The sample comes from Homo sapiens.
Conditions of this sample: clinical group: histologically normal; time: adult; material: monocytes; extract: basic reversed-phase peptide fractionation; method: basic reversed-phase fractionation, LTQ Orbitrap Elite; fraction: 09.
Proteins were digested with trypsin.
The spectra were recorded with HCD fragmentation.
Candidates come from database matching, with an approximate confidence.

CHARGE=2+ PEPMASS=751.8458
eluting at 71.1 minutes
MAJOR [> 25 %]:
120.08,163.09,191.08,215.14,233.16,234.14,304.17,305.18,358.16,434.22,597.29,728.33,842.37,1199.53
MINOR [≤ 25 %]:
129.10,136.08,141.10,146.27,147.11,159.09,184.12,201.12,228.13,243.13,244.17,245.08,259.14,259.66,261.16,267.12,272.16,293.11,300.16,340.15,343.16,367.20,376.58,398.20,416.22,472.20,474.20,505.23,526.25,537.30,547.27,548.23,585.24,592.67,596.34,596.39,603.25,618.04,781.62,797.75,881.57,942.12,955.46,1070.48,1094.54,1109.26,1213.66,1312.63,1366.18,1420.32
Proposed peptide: (carb)-FIEDLNMYEASK, 99%
Formula: C66H99N15O23S | Error: +0.8 ppm | Matched intensity: 69% | Cleavages seen: 11 of 11 | Source protein: LIM domain-containing protein 1 (LIMD1, Q9UGP4) | Position in protein: 14-25 | Taxon: Homo sapiens | Precursor neutral mass: 1501.677 Da | Stretches of unproven order: none
Matched peaks:
| m/z | ion |
|---|---|
| 147.11 | y1 |
| 234.14 | y2 |
| 305.18 | y3 |
| 434.22 | y4 |
| 597.29 | y5 |
| 728.33 | y6 |
| 842.37 | y7 |
| 955.46 | y8 |
| 1070.48 | y9 |
| 1199.53 | y10 |
| 191.08 | b1 |
| 304.17 | b2 |
| 548.23 | b4 |
| 129.10 | y1-H2O |
| 416.22 | y4-H2O |
| 163.09 | a1 |
| 215.14 | int(IE-CO) |
| 228.13 | int(LN) |
| 243.13 | int(IE) |
| 245.08 | int(ED) |
| 293.11 | int(YE) |
| 340.15 | int(IED-H2O) |
| 343.16 | int(DLN) |
| 358.16 | int(IED) |
| 472.20 | int(EDLN) |
| 474.20 | int(DLNM) |
| 120.08 | imm F |
| 136.08 | imm Y |